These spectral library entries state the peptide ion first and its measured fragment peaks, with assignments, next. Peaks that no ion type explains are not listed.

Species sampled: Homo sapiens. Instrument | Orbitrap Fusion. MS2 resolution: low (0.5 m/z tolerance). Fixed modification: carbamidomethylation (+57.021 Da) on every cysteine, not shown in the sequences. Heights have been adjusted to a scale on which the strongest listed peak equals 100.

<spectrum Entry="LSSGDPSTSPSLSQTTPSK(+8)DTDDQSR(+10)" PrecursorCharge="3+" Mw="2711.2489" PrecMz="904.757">
<MZ>167.05 173.16 183.11 185.06 201.12 260.08 270.15 373.16 400.18 460.16 515.25 583.90 644.22 731.31 732.27 751.93 792.54 846.38 847.24 892.58 941.10 984.67 1034.76 1069.47 1070.51 1078.61 1118.23 1127.19 1166.47 1167.44 1213.50 1256.79 1267.45 1268.48 1368.51 1369.55 1583.64 1584.60</MZ>
<intensity>8 18 8 17 18 15 10 8 22 16 16 13 8 18 7 22 17 11 6 7 82 32 13 13 8 26 18 100 64 39 6 7 17 9 17 13 11 11</intensity>
<ann>"y1-H2O+" "a2+ or b4++" "b2-H2O+" "y1+" "b2+" "a3+" "b3-H2O+" "b8++" "y3+" "b5+" "y4+" "y10++" "b7+" "y6+" "y6+ M+1" "y21+++" "y14++" "y7+" "y7+ M+1" "y16++" "y17++" "y18++" "y19++" "y9+" "y9+ M+1" "y20++" "y21-H2O++" "y21++" "y10+" "y10+ M+1" "y23++" "y24++" "y11+" "y11+ M+1" "y12+" "y12+ M+1" "y14+" "y14+ M+1"</ann>
</spectrum>
Reliability: high

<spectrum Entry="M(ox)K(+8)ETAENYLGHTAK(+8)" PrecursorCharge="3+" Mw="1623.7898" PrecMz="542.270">
<MZ>136.04 155.05 226.14 284.13 317.68 327.20 413.24 414.81 446.24 464.32 496.31 503.27 521.27 522.24 567.26 585.34 616.39 634.32 635.31 714.29 715.39 797.38 828.32 829.30 911.41</MZ>
<intensity>100 19 15 17 10 22 11 10 9 13 10 16 67 18 11 18 13 45 12 21 12 14 26 9 13</intensity>
<ann>"Imm-Y" "y1+" "y2+" "b2+" "y6++" "y3+" "b3+" "b7++" "y4-H2O+" "y4+" "b8++" "y5-H2O+" "y5+" "y5+ M+1" "b5-H2O+" "b5+" "y6-H2O+" "y6+" "y6+ M+1" "b6+" "b6+ M+1" "y7+" "b7+" "b7+ M+1" "y8+"</ann>
</spectrum>
Reliability: high

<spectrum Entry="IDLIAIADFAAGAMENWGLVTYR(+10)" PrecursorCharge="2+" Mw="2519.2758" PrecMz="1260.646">
<MZ>185.09 229.11 342.11 348.15 449.21 455.26 498.34 508.30 526.28 527.27 548.25 639.37 661.39 718.39 719.43 904.51 1018.52 1019.49 1147.53 1148.48 1278.56 1279.53 1349.57 1350.60 1406.61 1407.56 1477.60 1478.60 1548.66 1549.63 1695.65 1696.70 1810.67 1811.66</MZ>
<intensity>28 24 58 13 38 14 16 10 55 22 20 12 12 28 12 16 26 17 28 17 45 27 28 20 100 72 76 62 52 52 24 30 28 34</intensity>
<ann>"y1+" "b2+" "b3+" "y2+" "y3+" "b4+" "a5+" "b5-H2O+" "b5+" "b5+ M+1" "y4+" "b6+" "y5+" "y6+" "y6+ M+1" "y7+" "y8+" "y8+ M+1" "y9+" "y9+ M+1" "y10+" "y10+ M+1" "y11+" "y11+ M+1" "y12+" "y12+ M+1" "y13+" "y13+ M+1" "y14+" "y14+ M+1" "y15+" "y15+ M+1" "y16+" "y16+ M+1"</ann>
</spectrum>
Reliability: high